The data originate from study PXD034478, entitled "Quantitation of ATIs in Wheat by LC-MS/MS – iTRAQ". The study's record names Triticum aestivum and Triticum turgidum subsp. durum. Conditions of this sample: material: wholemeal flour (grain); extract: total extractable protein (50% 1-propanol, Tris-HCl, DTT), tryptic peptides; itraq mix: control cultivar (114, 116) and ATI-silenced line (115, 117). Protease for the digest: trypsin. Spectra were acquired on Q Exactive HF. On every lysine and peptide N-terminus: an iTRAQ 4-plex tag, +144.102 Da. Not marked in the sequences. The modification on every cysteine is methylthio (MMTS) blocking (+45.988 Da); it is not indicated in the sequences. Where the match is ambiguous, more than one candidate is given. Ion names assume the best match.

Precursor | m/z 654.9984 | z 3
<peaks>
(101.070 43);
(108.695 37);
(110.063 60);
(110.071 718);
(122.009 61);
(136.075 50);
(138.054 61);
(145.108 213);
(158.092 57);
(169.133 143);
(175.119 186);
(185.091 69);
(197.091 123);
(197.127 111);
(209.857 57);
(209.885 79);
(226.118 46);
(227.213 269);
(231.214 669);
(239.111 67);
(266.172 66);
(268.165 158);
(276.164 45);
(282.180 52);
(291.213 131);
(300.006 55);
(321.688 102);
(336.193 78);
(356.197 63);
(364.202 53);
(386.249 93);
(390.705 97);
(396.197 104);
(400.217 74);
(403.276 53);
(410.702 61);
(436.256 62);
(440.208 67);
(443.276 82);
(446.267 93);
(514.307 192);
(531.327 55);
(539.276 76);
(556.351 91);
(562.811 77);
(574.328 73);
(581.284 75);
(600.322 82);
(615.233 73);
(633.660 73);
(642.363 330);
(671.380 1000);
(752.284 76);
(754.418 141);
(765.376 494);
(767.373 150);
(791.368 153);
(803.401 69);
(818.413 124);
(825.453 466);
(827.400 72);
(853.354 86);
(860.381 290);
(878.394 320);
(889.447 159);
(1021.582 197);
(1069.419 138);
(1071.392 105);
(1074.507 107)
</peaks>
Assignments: 175.119: y1, 446.267: y4, 574.328: y5, 671.380: y6, 336.193: y6(2+), 818.413: y7, 889.447: y8, 386.249: b2, 514.307: b3, 642.363: b4, 791.368: b5, 878.394: b6, 1074.507: b8, 158.092: y1-17, 754.418: y7-64, 825.453: y8-64, 860.381: b6-18, 633.660: p-64(3+), 268.165: internal-PVA, 400.217: internal-QSLA, 101.070: imm. Q, 145.108: intact tag
Match: LQQQCSPVAM(ox)PQSLAR
Certainty: 90%
Formula: C78[13C]3H139N24[15N]O25S3; Monoisotopic mass: 1961.9607 Da; Precursor mass error: +6.4 ppm; Cleavages seen: 11 of 15; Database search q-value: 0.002; Neutral mass: 1961.973 Da; Specificity: one end was not made by the enzyme